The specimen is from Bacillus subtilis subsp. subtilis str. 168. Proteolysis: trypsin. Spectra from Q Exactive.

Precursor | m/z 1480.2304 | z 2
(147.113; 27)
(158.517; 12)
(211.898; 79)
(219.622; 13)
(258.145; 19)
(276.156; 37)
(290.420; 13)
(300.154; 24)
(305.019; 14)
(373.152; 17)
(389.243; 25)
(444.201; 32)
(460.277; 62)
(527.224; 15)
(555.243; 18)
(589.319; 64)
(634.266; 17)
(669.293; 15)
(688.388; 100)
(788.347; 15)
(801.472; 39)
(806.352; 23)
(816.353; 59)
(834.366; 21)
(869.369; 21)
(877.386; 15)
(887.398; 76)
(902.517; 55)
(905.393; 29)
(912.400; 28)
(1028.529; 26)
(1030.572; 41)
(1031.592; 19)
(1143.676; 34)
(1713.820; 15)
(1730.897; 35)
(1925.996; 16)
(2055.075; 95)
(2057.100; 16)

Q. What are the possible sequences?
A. TAVGDEGGFAPNLGSNEEALQTIVEAIEK (99%)

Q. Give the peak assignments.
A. y1 at 147.113; y2-H2O at 258.145; y2 at 276.156; int VEA at 300.154; y3 at 389.243; b5 at 444.201; y4 at 460.277; b6-H2O at 555.243; y5 at 589.319; b8-H2O at 669.293; y6 at 688.388; y7 at 801.472; b9-H2O at 816.353; b9 at 834.366; b10-H2O at 887.398; y8 at 902.517; b10 at 905.393; y9 at 1030.572; y10 at 1143.676; y16 at 1730.897; y19 at 2055.075

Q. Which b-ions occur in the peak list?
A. b5, b9 and b10.